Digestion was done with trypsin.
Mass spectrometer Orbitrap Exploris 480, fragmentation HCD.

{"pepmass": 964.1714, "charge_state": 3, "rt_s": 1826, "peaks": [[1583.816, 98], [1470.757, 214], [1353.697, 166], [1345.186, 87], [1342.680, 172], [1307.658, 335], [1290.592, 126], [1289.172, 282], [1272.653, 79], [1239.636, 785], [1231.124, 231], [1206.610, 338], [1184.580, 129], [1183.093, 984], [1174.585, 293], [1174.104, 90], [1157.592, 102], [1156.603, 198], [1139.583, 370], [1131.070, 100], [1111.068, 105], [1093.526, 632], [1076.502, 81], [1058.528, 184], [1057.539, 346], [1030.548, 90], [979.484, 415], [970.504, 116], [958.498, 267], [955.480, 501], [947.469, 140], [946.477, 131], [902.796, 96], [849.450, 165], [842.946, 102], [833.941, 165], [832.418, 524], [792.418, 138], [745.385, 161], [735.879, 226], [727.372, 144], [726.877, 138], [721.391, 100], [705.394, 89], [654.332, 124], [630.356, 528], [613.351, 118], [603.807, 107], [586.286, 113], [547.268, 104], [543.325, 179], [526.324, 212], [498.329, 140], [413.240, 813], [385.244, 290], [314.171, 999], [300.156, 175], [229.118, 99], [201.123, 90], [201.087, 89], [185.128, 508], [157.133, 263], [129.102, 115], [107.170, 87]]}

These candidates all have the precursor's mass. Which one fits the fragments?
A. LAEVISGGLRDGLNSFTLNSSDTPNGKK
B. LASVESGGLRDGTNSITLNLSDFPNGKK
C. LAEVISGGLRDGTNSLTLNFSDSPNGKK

C.

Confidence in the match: very high
Assigned peaks:
mz,ion
543.325,y5
630.356,y6
745.385,y7
832.418,y8
979.484,y9
1093.526,y10
547.268,y10++
1206.610,y11
603.807,y11++
1307.658,y12
654.332,y12++
1111.068,y21++
1139.583,y22++
1183.093,y23++
1239.636,y24++
1289.172,y25++
1353.697,y26++
902.796,y26+++
185.128,b2
314.171,b3
413.240,b4
526.324,b5
613.351,b6
1470.757,b15
735.879,b15++
1583.816,b16
792.418,b16++
842.946,b17++
1131.070,b22++
1174.585,b23++
129.102,y1-H2O
727.372,y7-H2O
1076.502,y10-NH3
1231.124,y24-NH3++
1345.186,y26-NH3++
726.877,b15-H2O++
833.941,b17-H2O++
157.133,a2
385.244,a4
498.329,a5
958.498,p-NH3+++
201.087,AE internal
201.123,IS internal
229.118,EV internal
300.156,AEV internal